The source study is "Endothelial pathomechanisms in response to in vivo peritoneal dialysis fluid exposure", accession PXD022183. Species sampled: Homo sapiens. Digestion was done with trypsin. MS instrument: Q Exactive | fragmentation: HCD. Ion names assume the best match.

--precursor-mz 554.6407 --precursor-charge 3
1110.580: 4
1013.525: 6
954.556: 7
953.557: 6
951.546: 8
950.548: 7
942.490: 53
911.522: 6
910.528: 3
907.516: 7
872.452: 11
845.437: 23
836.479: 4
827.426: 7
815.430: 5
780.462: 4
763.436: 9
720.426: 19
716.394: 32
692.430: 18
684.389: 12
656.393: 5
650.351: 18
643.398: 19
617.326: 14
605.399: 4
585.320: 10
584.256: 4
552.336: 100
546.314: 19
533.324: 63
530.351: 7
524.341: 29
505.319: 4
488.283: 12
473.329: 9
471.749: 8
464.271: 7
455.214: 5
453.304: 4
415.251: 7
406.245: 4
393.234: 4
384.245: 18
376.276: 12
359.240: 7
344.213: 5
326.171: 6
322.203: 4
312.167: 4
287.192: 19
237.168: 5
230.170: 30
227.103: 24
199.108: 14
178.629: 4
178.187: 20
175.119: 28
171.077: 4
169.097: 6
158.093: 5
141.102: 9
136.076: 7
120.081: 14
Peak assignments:
internal-PA-CO	141.102
y1-NH3	158.093
internal-PA	169.097
y1	175.119
internal-PE-CO	199.108
internal-PE	227.103
intact tag	230.170
b1	287.192
internal-PEV	326.171
y3	359.240
b2	384.245
a3	453.304
internal-PEVE	455.214
y8^2	471.749
y4	488.283
a4	524.341
b4	552.336
internal-PEVEE	584.256
y5	617.326
a6	692.430
y6	716.394
b6	720.426
y7-H2O	827.426
y7	845.437
y8	942.490
y9	1013.525
y10	1110.580
Shortlist:
1) [+229.1629]-GPPAPAPEVEELAR, probability 99%
Modified residues: a TMT 6/10/11-plex tag on the N-terminus | Calculated monoisotopic mass: 1660.8987 Da | Mass error: +0.9 ppm | Backbone bonds with an ion: 11 of 13 | Precursor neutral mass: 1660.900 Da | Residues whose order the peaks leave open: P3-A4, L12-A13